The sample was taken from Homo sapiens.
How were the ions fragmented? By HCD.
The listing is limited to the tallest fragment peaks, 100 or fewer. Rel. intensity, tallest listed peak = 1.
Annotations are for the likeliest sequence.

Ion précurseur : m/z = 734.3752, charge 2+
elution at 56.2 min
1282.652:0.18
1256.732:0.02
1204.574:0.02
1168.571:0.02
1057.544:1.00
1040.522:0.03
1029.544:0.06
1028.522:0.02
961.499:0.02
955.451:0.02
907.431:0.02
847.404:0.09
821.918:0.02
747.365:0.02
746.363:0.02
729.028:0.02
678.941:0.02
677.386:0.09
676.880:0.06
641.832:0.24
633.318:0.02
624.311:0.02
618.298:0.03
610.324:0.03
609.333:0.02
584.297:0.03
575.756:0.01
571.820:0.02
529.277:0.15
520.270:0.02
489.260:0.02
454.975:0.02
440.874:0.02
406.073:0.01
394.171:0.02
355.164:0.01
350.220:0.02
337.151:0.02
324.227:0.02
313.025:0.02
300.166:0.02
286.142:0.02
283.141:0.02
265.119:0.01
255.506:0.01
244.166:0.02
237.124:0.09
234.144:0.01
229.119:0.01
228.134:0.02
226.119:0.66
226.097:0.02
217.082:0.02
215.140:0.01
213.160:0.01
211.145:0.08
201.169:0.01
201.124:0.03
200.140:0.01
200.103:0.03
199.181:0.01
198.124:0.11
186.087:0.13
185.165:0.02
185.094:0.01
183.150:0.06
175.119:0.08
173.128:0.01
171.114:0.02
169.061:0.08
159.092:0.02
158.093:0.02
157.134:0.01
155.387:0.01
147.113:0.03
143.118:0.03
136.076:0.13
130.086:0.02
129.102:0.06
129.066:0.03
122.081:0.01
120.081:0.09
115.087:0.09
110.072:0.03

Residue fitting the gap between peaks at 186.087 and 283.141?
Spacing 97.054 -> proline (P), residue mass 97.053.

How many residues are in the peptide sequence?
It contains 12 residues.

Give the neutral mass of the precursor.
By the relation M = (m/z − 1.00728) × 2, M is 1466.736 Da.

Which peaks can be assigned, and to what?
a2 158.09
imm(W) 159.09
b2-NH3 169.06
y1 175.12
int PL-CO 183.15
b2 186.09
int QP-CO 198.12
int PL 211.15
int LT 215.14
int QP 226.12
b3 283.14
b4-NH3 394.17
y3 489.26
y8-H2O^2 520.27
y8^2 529.28
y9-H2O^2 584.30
y4 618.30
y10-NH3^2 633.32
y10^2 641.83
y5 746.36
y6 847.40
y8-NH3 1040.52
y8 1057.54
y9-NH3 1168.57
y10 1282.65

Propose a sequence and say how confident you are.
GQPQPLTQEQWR, probability 0.99

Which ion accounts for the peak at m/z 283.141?
Assignment for m/z 283.141: b3, i.e. the first 3 residues (GQP), charge 1+.

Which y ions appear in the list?
y1, y3, y4, y5, y6, y8 and y10.

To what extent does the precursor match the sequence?
Calculated m/z: 734.3706; error: +6.3 ppm.